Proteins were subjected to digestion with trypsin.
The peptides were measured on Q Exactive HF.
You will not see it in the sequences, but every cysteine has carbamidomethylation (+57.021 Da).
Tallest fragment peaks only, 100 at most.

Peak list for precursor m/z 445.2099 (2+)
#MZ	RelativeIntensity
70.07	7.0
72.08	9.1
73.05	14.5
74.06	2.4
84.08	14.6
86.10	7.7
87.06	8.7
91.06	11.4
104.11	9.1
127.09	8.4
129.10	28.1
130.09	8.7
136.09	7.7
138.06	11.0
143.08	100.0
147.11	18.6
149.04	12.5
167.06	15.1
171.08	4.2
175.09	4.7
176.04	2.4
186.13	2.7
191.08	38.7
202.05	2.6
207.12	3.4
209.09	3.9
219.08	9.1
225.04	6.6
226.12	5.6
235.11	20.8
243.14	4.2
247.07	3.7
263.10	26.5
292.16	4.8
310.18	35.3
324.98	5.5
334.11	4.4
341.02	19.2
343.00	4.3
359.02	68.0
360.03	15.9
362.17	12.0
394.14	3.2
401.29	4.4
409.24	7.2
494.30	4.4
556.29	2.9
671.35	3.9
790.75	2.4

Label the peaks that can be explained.
y1 (147.11); y2 (310.18); y3 (409.24); b2 (219.08); b3 (334.11); y1-H2O (129.10); y1-NH3 (130.09); a2 (191.08); DFV internal (362.17); imm V (72.08); imm K-NH3 (84.08)

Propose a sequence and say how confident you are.
SMDFVYK 99%